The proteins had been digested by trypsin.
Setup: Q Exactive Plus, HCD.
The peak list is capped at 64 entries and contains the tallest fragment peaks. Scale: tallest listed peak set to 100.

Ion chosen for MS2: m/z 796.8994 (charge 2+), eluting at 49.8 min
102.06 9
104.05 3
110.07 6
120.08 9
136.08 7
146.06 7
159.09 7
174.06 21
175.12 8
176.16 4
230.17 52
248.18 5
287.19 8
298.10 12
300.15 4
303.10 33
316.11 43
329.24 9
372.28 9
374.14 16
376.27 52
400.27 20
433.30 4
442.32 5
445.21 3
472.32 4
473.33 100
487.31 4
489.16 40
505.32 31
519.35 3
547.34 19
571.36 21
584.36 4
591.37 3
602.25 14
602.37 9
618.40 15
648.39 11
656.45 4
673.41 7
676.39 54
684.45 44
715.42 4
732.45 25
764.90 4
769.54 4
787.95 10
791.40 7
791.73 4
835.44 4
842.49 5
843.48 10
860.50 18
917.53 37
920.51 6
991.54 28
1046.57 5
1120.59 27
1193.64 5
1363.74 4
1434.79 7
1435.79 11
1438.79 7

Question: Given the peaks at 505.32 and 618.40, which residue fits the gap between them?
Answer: Between the peaks lies a gap of 113.08, matching leucine or isoleucine (L/I), for which the residue mass is 113.08.

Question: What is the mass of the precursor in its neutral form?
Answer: 1591.784 Da, the result of (m/z minus 1.00728) times 2.

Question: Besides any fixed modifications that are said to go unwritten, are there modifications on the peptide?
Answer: Yes, it bears acetylation on the N-terminus and a TMT 6/10/11-plex tag on K11.

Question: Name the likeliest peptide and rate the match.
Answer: [Acetyl]-MEADLMQNLEK[TMT6plex]
Assignment confidence: 99%
Lower-ranked matches: none

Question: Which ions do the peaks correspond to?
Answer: {"imm E": 102.06, "imm M": 104.05, "a1": 146.06, "b1": 174.06, "cleaved tag": 230.17, "internal EAD-H2O": 298.10, "internal ADL": 300.15, "b2": 303.10, "internal EAD": 316.11, "b3": 374.14, "y1": 376.27, "y2-H2O": 487.31, "b4": 489.16, "y2": 505.32, "b5": 602.25, "y3": 618.40, "y4-NH3": 715.42, "y4": 732.45, "y5-H2O": 842.49, "y5-NH3": 843.48, "y5": 860.50, "y6": 991.54}
Probable second peptide in the scan: [TMT6plex]-GLFEPFAEPK[TMT6plex]/2 at m/z 796.96, with b2 400.27, y2 473.33, b3 547.34, y3 602.37, y4 673.41, b4 676.39, y6 917.53, b6 920.51, y7 1046.57, b8 1120.59, y8 1193.64